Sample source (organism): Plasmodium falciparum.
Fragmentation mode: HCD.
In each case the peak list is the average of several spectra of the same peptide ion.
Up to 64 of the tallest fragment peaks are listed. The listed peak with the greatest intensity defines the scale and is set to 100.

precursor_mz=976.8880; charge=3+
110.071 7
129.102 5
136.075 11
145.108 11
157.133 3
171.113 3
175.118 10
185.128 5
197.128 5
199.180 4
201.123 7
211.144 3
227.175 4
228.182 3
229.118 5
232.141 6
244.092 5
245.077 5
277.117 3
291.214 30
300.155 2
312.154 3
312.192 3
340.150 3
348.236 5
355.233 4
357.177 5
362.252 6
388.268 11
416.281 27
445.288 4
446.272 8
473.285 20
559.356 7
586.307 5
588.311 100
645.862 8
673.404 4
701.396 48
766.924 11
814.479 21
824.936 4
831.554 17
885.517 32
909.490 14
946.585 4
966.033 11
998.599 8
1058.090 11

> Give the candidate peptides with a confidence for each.
(itraq4)-SLQDIIAILGIDELSEQDK(itraq4)LTVAR - very strong, 99%

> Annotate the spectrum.
145.108 is tag ion | 157.133 is internal-IA-CO | 171.113 is internal-LG | 175.118 is y1 | 185.128 is internal-IA | 199.180 is internal-II-CO | 201.123 is internal-LS | 227.175 is internal-II | 229.118 is internal-DI | 232.141 is b1 | 244.092 is internal-QD | 245.077 is internal-DE | 355.233 is internal-AILG | 357.177 is internal-LQD | 416.281 is y6^2 | 445.288 is a3 | 446.272 is y4 | 473.285 is b3 | 559.356 is y5 | 588.311 is b4 | 645.862 is y10^2 | 673.404 is a5 | 701.396 is b5 | 766.924 is y12^2 | 814.479 is b6 | 831.554 is y6 | 885.517 is b7 | 909.490 is y15^2 | 946.585 is y7 | 966.033 is y16^2 | 998.599 is b8 | 1058.090 is y18^2

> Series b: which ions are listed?
b1, b3, b4, b5, b6, b7 and b8.

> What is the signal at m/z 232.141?
The peak at m/z 232.141 is the ion b1, which here means the first residue (S), charge 1+.

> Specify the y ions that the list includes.
y1, y4, y5, y6, y7, y10, y12, y15, y16 and y18.